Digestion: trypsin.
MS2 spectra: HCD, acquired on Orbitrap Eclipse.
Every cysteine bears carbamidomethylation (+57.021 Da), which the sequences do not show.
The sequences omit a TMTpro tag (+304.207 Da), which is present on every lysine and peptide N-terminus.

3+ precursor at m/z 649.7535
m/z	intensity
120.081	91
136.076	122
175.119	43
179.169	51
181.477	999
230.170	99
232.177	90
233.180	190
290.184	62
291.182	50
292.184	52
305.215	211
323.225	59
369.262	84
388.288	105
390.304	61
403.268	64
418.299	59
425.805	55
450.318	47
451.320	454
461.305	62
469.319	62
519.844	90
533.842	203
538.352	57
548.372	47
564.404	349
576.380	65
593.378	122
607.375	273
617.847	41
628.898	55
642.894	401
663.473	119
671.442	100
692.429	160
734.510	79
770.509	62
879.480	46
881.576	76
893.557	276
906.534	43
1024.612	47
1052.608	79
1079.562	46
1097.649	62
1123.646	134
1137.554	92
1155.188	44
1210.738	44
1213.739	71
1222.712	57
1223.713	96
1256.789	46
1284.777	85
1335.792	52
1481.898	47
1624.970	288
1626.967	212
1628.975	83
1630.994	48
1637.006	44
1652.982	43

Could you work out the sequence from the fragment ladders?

The precursor has m/z 649.7535 and charge 3+, which gives a neutral mass of 1946.239 Da.

Take water plus a proton (19.018) as the start and read the y series from the C-terminus:
y1 451.320: +432.302 = K(+304.21)
y2 564.404: +113.084 = L/I
y3 663.473: +99.069 = V
y4 734.510: +71.037 = A
y5 881.576: +147.066 = F
y7 1097.649: +216.073 = perhaps D + T, or E + S (order unknown)
y8 1210.738: +113.089 = L/I
The whole peptide (MH+) lies 736.51 above the last y ion, matching K(+304.21) with the terminal +304.21

Take a proton (1.007) as the start and read the b series from the N-terminus:
b ion 1213.739: +1212.732 = an unread stretch
b ion 1284.777: +71.038 = A
Beyond the last b ion, up to the whole peptide (MH+, less water): 644.46 = an unread stretch

So far the sequence reads KL[216.073 Da]FAVLK, with masses in place of the unread parts. Leu and Ile weigh the same, so both are written L.

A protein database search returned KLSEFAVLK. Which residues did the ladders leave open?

216.073 = SE (calculated 216.075)
Calculated mass 1946.239 Da; observed 1946.239 Da.

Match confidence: confident, 99%
Identified fragments: 451.320 -> y1 | 642.894 -> b6^2 | 564.404 -> y2 | 607.375 -> b5^2 | 305.215 -> tag ion | 533.842 -> b4^2 | 692.429 -> b7^2 | 663.473 -> y3 | 120.081 -> imm F | 1284.777 -> b6 | 369.262 -> b1^2 | 734.510 -> y4 | 881.576 -> y5 | 1213.739 -> b5 | 1097.649 -> y7 | 469.319 -> b3^2 | 425.805 -> b2^2 | 1256.789 -> a6 | 1210.738 -> y8